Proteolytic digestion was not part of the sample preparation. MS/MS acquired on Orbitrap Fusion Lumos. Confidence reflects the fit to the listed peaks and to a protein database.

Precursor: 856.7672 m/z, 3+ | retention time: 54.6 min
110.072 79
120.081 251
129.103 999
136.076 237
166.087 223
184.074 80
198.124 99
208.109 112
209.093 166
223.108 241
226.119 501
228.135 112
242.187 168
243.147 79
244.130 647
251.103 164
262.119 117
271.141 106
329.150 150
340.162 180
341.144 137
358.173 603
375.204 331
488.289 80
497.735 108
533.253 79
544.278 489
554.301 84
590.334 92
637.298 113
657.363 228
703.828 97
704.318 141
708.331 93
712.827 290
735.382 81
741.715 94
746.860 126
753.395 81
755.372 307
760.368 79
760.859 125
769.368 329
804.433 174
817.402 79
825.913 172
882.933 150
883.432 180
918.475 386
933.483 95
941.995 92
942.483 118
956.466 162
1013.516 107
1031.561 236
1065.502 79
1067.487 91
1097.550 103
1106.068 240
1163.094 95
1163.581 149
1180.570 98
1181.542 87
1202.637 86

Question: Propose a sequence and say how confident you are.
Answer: DKNPVTSHDASTNGLINFLKSYF, secure

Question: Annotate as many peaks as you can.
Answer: 110.072 (imm. H), 120.081 (imm. F), 136.076 (imm. Y), 166.087 (y1), 223.108 (internal SY-CO), 226.119 (b2-H2O), 228.135 (internal IN), 242.187 (internal LK), 243.147 (internal KN), 244.130 (b2), 251.103 (internal SY), 262.119 (internal NF), 329.150 (y2), 340.162 (b3-H2O), 341.144 (b3-NH3), 358.173 (b3), 375.204 (internal INF), 488.289 (internal LINF), 497.735 (b9(2+)), 533.253 (b10(2+)), 544.278 (y4), 554.301 (b5), 637.298 (internal PVTSHD), 657.363 (y5), 703.828 (b14-H2O(2+)), 704.318 (b14-NH3(2+)), 712.827 (b14(2+)), 760.368 (b15-H2O(2+)), 760.859 (b15-NH3(2+)), 769.368 (b15(2+)), 804.433 (y6), 817.402 (b16-NH3(2+)), 825.913 (b16(2+)), 882.933 (b17(2+)), 883.432 (b17(2+)+i), 918.475 (y7), 956.466 (b18(2+)), 1031.561 (y8), 1065.502 (b10), 1097.550 (y20-NH3(2+)), 1106.068 (y20(2+)), 1163.094 (y21(2+))

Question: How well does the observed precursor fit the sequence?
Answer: The theoretical value, m/z 856.7625, yields a relative error of +5.5 ppm.

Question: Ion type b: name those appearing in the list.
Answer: b2, b3, b5, b9, b10, b14, b15, b16, b17 and b18.